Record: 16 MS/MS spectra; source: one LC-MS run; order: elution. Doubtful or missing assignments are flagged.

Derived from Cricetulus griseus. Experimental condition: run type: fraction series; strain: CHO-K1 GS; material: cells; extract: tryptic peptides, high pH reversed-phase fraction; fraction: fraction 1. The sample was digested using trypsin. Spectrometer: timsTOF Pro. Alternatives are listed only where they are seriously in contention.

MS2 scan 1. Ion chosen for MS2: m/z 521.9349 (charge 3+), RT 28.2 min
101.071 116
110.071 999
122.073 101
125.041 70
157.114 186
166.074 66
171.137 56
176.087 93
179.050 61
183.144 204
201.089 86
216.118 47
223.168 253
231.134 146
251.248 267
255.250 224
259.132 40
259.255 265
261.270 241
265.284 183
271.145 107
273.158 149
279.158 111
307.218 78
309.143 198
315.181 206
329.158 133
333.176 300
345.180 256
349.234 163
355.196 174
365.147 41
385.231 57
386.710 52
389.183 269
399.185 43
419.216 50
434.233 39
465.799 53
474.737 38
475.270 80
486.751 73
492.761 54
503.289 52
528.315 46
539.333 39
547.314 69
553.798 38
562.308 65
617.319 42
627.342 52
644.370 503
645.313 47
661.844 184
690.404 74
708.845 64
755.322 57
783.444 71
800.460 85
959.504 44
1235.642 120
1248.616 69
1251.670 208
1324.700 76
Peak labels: 110.071 is Imm-H; 644.370 is y6; 345.180 is y3-H2O; 1251.670 is y12; 661.844 is y13++; 101.071 is Imm-Q; 800.460 is y7; 783.444 is y7-NH3; 547.314 is y5; 627.342 is y6-NH3; 617.319 is y12-H2O++; 434.233 is y4
Peptide call: [Acetyl]-AQAEGAGHRPLATSR, probability 90%
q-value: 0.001
Neutral mass: 1562.783 Da
Order not shown by the fragments: A1-Q2, E4-H8, A12-R15

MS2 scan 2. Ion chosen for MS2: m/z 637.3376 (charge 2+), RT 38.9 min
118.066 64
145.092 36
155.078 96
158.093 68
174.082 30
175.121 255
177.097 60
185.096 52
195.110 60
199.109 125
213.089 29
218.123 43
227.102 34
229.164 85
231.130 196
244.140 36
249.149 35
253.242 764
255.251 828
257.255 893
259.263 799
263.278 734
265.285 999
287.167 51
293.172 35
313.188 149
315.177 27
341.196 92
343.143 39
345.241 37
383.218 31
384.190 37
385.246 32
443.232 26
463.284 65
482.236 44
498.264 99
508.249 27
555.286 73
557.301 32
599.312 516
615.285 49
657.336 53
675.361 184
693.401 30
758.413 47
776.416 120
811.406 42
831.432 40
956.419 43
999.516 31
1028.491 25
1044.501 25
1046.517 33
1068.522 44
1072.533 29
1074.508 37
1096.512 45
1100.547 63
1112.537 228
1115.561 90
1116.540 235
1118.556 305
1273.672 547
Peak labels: 1273.672 is precursor; 599.312 is y5; 175.121 is y1; 675.361 is b4; 776.416 is b5; 498.264 is y4; 158.093 is y1-NH3; 463.284 is b2; 758.413 is b5-H2O; 811.406 is y7; 384.190 is y3-NH3
Peptide call: [TMTpro]-ASPDTPPER, probability 90%
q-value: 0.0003
Neutral mass: 1272.661 Da
Order not shown by the fragments: A1-S2, P3-D4, P6-E8

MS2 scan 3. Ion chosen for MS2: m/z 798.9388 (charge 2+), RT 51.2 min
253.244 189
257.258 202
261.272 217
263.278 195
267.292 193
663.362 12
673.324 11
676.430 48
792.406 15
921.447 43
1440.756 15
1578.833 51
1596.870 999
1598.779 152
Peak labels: 1596.870 is precursor; 676.430 is y3; 921.447 is b5; 792.406 is b4; 663.362 is b3
Peptide call: [TMTpro]-TQEEEPQK[TMTpro], probability 90%
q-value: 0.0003
Neutral mass: 1595.863 Da
Order not shown by the fragments: T1-E3, P6-K8

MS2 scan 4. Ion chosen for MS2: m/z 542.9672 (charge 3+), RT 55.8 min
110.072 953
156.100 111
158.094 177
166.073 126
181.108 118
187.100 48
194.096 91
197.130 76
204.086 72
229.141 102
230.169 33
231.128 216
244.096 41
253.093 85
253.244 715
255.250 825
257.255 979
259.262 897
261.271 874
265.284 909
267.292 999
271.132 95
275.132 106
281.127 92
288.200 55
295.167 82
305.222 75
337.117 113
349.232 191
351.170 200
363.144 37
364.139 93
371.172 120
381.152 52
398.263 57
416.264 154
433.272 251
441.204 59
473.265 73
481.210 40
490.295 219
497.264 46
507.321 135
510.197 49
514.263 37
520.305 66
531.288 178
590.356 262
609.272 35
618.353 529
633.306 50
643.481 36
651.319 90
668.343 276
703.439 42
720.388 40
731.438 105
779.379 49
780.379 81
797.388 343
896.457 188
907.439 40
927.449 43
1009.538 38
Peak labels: 110.072 is Imm-H; 618.353 is b3; 797.388 is y6; 668.343 is y5; 590.356 is a3; 433.272 is b1; 490.295 is b2; 896.457 is y7; 531.288 is y4; 158.094 is y1-NH3; 416.264 is y3; 731.438 is b4; 651.319 is y5-NH3; 473.265 is b2-NH3; 288.200 is y2; 381.152 is internal-HDQ; 510.197 is internal-EHDQ; 779.379 is y6-H2O; 703.439 is a4; 1009.538 is y8; 514.263 is y4-NH3
Peptide call: [TMTpro]-QGQLVEHDQLR, probability 99%
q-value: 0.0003
Neutral mass: 1625.880 Da
Order not shown by the fragments: L10-R11

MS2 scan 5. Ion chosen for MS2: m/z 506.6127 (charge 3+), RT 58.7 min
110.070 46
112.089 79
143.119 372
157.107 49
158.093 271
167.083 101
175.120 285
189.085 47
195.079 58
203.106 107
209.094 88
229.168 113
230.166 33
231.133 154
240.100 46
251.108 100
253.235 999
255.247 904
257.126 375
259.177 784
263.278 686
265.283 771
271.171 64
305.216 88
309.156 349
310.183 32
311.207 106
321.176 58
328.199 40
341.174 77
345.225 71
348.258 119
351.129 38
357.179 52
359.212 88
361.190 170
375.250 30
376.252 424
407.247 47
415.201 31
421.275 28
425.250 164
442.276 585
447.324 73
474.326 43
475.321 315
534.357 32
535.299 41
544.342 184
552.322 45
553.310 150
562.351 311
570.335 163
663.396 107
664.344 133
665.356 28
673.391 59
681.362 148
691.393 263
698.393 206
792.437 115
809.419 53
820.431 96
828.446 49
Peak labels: 442.276 is y4; 376.252 is b1; 475.321 is b2; 562.351 is b3; 175.120 is y1; 158.093 is y1-NH3; 691.393 is b4; 698.393 is y6; 544.342 is b3-H2O; 425.250 is y4-NH3; 570.335 is y5; 553.310 is y5-NH3; 681.362 is y6-NH3; 348.258 is a1; 792.437 is a5; 663.396 is a4; 820.431 is b5; 305.216 is cleaved tag; 447.324 is a2; 345.225 is y3; 673.391 is b4-H2O; 809.419 is y7-H2O; 157.107 is y1-H2O; 328.199 is y3-NH3; 534.357 is a3
Peptide call: [TMTpro]-AVSEEQQPGLR, probability 99%
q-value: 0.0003
Neutral mass: 1516.816 Da
Order not shown by the fragments: G9-L10

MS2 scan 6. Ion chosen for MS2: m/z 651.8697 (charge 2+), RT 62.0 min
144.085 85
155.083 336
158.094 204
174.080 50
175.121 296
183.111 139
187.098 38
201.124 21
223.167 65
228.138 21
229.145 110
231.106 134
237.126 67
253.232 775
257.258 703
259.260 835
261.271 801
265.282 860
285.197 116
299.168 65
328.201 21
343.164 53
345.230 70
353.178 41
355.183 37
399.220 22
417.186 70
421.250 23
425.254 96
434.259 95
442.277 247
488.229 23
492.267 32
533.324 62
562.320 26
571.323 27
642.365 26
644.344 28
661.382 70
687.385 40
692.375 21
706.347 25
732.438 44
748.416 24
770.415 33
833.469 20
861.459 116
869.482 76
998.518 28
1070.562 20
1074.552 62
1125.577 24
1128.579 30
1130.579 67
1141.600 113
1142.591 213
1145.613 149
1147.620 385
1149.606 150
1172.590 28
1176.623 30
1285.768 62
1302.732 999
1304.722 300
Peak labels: 1302.732 is precursor; 175.121 is y1; 442.277 is y4; 158.094 is y1-NH3; 861.459 is b5; 425.254 is y4-NH3; 434.259 is b1; 869.482 is y8; 661.382 is b3; 345.230 is y3; 533.324 is b2; 770.415 is y7; 998.518 is b7-NH3; 571.323 is y5; 642.365 is y6; 328.201 is y3-NH3; 833.469 is a5
Peptide call: [TMTpro]-EVQAEPGLR, probability 90%
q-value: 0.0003
Neutral mass: 1301.725 Da
Order not shown by the fragments: G7-L8

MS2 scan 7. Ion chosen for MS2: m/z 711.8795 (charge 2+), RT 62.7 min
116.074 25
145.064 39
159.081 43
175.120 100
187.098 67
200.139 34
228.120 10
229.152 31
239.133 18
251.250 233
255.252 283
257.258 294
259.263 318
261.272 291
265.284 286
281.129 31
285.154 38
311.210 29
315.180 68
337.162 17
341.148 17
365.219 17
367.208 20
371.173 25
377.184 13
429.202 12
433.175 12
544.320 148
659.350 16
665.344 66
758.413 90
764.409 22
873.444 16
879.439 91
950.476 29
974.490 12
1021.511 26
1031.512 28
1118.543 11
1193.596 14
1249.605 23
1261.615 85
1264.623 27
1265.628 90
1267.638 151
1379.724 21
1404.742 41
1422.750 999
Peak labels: 1422.750 is precursor; 544.320 is y5; 175.120 is y1; 879.439 is b6; 758.413 is y7; 665.344 is b4; 950.476 is b7; 1031.512 is y10; 1021.511 is b8; 764.409 is b5; 873.444 is y8; 659.350 is y6; 974.490 is y9
Peptide call: [TMTpro]-SGTDVDAANLR, probability 90%
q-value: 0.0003
Neutral mass: 1421.744 Da
Order not shown by the fragments: N9-L10

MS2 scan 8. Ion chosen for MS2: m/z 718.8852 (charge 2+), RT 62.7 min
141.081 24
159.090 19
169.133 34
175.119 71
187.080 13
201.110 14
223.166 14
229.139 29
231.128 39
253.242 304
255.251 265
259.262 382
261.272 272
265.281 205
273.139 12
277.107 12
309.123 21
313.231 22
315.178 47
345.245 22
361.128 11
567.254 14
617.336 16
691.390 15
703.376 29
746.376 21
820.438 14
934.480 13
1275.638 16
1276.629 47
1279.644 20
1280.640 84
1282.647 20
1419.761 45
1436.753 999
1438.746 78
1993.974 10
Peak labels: 175.119 is y1; 746.376 is y6; 617.336 is y5; 691.390 is b4; 820.438 is b5; 934.480 is b6
Peptide call: [TMTpro]-SAIDENQLSR, probability 90%
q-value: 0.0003
Neutral mass: 1435.756 Da
Order not shown by the fragments: S1-D4, Q7-S9

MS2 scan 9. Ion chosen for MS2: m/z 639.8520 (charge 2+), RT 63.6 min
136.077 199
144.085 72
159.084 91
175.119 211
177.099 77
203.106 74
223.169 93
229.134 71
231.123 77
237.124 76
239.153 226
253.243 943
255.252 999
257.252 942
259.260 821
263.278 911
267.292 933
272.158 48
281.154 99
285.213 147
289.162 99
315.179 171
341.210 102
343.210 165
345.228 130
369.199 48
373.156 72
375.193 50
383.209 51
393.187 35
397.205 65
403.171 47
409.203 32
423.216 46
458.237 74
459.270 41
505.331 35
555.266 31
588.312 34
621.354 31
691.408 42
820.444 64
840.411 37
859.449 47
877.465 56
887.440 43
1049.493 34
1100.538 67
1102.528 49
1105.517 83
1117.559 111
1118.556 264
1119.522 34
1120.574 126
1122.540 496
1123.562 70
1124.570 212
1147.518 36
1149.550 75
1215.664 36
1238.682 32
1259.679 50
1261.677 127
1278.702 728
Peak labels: 1278.702 is precursor; 175.119 is y1; 289.162 is y2; 820.444 is b5; 877.465 is b6; 859.449 is b6-H2O; 691.408 is b4; 459.270 is y4; 505.331 is b2; 588.312 is y5
Peptide call: [TMTpro]-SLGEEGLNR, probability 90%
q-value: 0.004
Neutral mass: 1277.689 Da
Order not shown by the fragments: S1-L2, G3-E4

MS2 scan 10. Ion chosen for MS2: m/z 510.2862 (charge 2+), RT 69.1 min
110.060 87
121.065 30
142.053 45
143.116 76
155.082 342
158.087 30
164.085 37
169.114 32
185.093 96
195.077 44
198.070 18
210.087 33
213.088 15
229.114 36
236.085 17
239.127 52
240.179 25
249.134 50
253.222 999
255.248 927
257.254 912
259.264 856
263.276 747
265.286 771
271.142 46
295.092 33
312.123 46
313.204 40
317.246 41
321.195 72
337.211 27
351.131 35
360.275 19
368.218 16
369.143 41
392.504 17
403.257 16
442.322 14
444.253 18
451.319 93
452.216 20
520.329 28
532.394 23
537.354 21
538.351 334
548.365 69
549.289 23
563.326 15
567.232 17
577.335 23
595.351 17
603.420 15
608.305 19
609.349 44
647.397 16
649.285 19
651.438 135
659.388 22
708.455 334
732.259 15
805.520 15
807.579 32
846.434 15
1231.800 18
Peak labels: 538.351 is y2; 708.455 is y4; 651.438 is y3; 451.319 is y1; 312.123 is b3; 369.143 is b4; 351.131 is b4-H2O; 403.257 is y5++; 805.520 is y5
Peptide call: [Acetyl]-GDPGLSK[TMTpro], probability 90%
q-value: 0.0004
Neutral mass: 1018.558 Da
Order not shown by the fragments: G1-D2

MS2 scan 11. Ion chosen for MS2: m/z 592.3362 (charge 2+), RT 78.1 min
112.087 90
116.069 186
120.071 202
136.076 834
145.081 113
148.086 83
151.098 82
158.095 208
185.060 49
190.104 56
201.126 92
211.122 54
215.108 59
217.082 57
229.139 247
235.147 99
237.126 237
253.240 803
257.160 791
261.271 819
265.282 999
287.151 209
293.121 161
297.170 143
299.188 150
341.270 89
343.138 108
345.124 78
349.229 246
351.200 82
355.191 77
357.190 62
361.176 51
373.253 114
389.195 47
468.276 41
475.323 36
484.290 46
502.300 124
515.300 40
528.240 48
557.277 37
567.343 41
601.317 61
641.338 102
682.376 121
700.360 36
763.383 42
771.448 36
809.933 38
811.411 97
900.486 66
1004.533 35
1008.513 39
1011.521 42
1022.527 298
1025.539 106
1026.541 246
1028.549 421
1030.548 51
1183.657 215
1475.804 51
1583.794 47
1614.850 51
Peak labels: 136.076 is Imm-Y; 257.160 is y2-NH3; 1183.657 is precursor; 158.095 is y1-NH3; 502.300 is y4; 682.376 is b3; 373.253 is y3; 811.411 is b4; 112.087 is Imm-R-NH3; 484.290 is y4-H2O; 567.343 is b2; 468.276 is b1
Peptide call: [TMTpro]-YVDEVVR, probability 95%
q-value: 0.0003
Neutral mass: 1182.658 Da
Order not shown by the fragments: V5-R7

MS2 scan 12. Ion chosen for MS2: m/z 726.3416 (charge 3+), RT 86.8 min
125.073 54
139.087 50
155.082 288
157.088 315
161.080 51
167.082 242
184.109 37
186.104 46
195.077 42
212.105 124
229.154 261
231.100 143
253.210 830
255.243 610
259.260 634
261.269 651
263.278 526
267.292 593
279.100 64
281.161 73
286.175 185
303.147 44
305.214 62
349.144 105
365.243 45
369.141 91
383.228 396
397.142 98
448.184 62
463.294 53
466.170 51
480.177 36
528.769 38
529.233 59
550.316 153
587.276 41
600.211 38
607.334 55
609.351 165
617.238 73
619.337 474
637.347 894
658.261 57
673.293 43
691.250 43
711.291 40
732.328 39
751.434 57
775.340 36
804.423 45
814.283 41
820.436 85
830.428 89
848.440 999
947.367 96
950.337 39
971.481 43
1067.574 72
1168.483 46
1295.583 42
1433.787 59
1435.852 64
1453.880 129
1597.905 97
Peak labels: 848.440 is b6; 637.347 is b4; 619.337 is b4-H2O; 383.228 is y4; 229.154 is y2; 286.175 is y3; 609.351 is a4; 550.316 is b3; 830.428 is b6-H2O; 617.238 is internal-PSSTED; 305.214 is cleaved tag
Peptide call: [TMTpro]-SASSPNPSSTEDSAGDPGPL, probability 90%
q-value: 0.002
Neutral mass: 2176.003 Da
Order not shown by the fragments: S1-S3, P5-N6, P7-D16, P19-L20

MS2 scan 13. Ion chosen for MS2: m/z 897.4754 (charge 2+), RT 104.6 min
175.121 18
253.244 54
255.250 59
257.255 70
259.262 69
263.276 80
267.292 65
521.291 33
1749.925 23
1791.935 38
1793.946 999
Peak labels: 1793.946 is precursor; 521.291 is b2; 175.121 is y1
Peptide call: [TMTpro]-TDPTTLTDDEIIR, probability 60%
Neutral mass: 1792.936 Da

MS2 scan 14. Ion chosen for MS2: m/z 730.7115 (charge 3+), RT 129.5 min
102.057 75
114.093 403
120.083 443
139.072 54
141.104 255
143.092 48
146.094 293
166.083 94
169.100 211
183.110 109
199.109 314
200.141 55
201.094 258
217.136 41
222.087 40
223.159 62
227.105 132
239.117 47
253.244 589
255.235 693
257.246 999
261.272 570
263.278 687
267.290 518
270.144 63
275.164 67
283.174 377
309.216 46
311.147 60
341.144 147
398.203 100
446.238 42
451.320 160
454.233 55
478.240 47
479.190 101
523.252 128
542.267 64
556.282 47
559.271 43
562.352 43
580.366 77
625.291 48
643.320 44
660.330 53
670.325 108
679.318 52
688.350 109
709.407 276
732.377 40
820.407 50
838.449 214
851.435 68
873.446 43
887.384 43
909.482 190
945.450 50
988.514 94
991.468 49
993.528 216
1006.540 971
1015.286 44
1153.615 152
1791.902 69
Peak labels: 1006.540 is y6; 120.083 is Imm-F; 114.093 is a1; 709.407 is y3; 838.449 is y4; 909.482 is y5; 451.320 is y1; 1153.615 is y7; 341.144 is internal-PEN; 398.203 is b3; 988.514 is y6-H2O; 580.366 is y2; 270.144 is b2; 454.233 is internal-QVPE; 562.352 is y2-H2O; 446.238 is y5-H2O++
Peptide call: [Acetyl]-VQQVPENISFPAEEEK[TMTpro], probability 99%
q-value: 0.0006
Neutral mass: 2189.113 Da
Order not shown by the fragments: V1-Q2, V4-S9

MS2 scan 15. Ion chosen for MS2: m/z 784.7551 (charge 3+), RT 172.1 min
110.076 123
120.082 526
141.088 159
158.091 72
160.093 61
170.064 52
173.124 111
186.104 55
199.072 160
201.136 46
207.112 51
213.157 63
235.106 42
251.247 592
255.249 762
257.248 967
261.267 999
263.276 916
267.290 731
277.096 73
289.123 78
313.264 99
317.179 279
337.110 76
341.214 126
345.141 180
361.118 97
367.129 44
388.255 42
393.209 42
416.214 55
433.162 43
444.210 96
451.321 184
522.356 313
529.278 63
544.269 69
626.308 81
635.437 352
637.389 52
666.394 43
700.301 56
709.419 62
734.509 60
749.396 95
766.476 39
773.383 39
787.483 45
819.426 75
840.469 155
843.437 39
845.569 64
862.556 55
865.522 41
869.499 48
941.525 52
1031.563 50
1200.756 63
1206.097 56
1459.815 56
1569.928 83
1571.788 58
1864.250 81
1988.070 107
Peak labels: 120.082 is Imm-F; 635.437 is y3; 522.356 is y2; 451.321 is y1; 345.141 is b4; 199.072 is b2-H2O; 444.210 is b5; 626.308 is b7-H2O; 734.509 is y4; 862.556 is y5; 416.214 is a5; 773.383 is b8-H2O
Peptide call: [Acetyl]-SSAGVLSFAQQGWEQVLAK[TMTpro], probability 90%
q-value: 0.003
Neutral mass: 2351.243 Da
Order not shown by the fragments: S1-G4, L6-E14

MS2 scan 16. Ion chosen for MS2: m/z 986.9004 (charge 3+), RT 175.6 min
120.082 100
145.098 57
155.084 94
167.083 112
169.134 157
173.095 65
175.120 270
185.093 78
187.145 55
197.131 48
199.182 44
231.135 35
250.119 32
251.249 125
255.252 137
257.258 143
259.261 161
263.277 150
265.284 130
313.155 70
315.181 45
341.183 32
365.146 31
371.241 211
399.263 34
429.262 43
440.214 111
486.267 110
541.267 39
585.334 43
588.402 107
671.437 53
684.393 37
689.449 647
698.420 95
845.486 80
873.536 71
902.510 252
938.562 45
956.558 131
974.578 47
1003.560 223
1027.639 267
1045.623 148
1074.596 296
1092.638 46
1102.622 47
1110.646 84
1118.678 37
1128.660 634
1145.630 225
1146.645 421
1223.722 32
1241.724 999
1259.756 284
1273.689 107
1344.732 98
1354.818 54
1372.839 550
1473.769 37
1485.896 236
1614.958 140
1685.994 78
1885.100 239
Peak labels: 689.449 is b4; 1128.660 is b9-H2O; 1372.839 is b11; 1074.596 is y10; 1259.756 is b10; 175.120 is y1; 902.510 is y8; 1885.100 is b16; 1145.630 is y11; 1003.560 is y9; 371.241 is y3; 1045.623 is b8; 1614.958 is b13; 167.083 is internal-PS-H2O; 486.267 is y4; 1273.689 is y12; 588.402 is b3; 120.082 is Imm-F; 1344.732 is y13; 698.420 is y6; 845.486 is y7; 1685.994 is b14; 185.093 is internal-PS; 873.536 is b6; 1354.818 is b11-H2O; 671.437 is b4-H2O; 974.578 is b7; 585.334 is y5; 1473.769 is y14; 399.263 is internal-ATLL
Peptide call: [TMTpro]-GLLTPSTATLLLEAQAATGFLVDPVR, probability 99%
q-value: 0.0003
Neutral mass: 2957.679 Da
Order not shown by the fragments: G1-L3, P5-S6, T9-L10, P24-V25